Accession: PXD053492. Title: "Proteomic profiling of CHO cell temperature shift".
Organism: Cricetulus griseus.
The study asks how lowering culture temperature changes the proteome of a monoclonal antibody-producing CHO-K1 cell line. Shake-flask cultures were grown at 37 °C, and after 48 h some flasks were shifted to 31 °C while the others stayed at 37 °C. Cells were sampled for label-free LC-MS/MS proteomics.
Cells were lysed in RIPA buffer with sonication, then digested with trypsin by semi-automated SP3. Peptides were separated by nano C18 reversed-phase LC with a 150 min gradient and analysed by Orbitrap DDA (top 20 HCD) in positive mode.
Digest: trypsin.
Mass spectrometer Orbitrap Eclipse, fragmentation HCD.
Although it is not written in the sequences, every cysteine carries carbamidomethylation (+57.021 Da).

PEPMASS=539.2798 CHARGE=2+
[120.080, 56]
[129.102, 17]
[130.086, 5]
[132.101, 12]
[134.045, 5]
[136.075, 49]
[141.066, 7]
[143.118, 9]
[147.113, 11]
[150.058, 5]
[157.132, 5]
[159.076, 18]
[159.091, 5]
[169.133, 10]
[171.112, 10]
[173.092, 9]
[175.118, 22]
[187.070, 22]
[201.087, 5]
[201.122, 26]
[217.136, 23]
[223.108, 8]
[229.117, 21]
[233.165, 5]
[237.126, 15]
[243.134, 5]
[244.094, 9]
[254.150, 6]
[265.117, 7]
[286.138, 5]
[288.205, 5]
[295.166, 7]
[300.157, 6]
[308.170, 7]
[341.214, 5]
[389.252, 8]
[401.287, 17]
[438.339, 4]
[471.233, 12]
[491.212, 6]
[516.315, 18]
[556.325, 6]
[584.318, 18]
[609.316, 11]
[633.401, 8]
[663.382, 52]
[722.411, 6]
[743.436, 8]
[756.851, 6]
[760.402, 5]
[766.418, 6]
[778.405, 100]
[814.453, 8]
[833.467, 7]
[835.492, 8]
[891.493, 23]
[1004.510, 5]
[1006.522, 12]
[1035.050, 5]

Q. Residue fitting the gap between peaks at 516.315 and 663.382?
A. The difference is 147.067, which corresponds to phenylalanine (F), residue mass 147.068.

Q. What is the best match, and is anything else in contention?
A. ADIDFDIIR
Probability: 0.99

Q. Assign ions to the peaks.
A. 175.118 -> y1 +R | 288.205 -> y2 +I | 401.287 -> y3 +I | 516.315 -> y4 +D | 663.382 -> y5 +F | 778.405 -> y6 +D | 891.493 -> y7 +I | 1006.522 -> y8 +D | 187.070 -> b2 +AD | 300.157 -> b3 +I | 760.402 -> y6-H2O | 159.076 -> a2 | 201.122 -> internal DI-CO | 229.117 -> internal DI | 491.212 -> internal DIDF | 120.080 -> imm F

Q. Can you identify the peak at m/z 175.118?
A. The annotation at m/z 175.118 is y1, which stands for the last residue (R), charge 1+.

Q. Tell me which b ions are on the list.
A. b2 and b3.